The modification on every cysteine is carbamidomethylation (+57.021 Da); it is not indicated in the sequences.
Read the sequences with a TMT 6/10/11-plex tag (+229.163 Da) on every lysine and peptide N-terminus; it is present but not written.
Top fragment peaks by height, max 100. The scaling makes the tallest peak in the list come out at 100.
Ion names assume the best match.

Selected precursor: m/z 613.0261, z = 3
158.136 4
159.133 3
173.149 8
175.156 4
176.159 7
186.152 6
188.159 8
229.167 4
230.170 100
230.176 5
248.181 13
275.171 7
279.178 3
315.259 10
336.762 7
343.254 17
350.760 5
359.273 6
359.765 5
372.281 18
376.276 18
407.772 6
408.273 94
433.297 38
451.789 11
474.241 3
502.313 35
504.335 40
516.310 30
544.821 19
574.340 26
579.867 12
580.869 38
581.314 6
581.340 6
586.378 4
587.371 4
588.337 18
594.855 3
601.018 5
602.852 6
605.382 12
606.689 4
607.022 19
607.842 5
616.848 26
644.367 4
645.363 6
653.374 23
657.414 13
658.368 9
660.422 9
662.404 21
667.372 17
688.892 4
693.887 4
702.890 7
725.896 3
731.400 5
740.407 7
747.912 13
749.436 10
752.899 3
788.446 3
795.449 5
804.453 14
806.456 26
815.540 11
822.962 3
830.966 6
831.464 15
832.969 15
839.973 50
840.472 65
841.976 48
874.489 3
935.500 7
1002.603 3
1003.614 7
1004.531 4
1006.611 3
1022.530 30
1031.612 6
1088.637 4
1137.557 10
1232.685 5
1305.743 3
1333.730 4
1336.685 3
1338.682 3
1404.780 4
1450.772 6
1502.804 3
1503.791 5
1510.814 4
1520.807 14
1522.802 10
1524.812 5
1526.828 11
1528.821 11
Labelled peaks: 376.276 is y1, 433.297 is y2, 504.335 is y3, 605.382 is y4, 662.404 is y5, 749.436 is y6, 806.456 is y7, 935.500 is y8, 1022.530 is y9, 1137.557 is y10, 747.912 is y11++, 343.254 is b1, 350.760 is b2++, 815.540 is b3, 408.273 is b3++, 451.789 is b4++, 1031.612 is b5, 516.310 is b5++, 1088.637 is b6, 544.821 is b6++, 588.337 is b7++, 1232.685 is b8, 616.848 is b8++, 1333.730 is b9, 667.372 is b9++, 1404.780 is b10, 702.890 is b10++, 731.400 is b11++, 587.371 is y4-H2O, 788.446 is y7-H2O, 607.842 is b8-H2O++, 658.368 is b9-H2O++, 693.887 is b10-H2O++, 315.259 is a1, 1003.614 is a5, 1305.743 is a9, 607.022 is precursor-H2O+++, 230.170 is whole tag
Matches:
- LKDSEGSGTAGK [very high, 99%]
PTMs: only the fixed ones
Explained intensity: 51%
Bonds covered: 11 of 11
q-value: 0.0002
Species: Rattus norvegicus
Residues the ladder does not order: none

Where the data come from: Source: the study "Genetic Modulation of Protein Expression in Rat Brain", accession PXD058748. Origin (species): Rattus norvegicus. Recorded for this sample: material: whole brain. Proteolytic enzyme: trypsin. The spectra come from Orbitrap Fusion, and fragmentation was by HCD.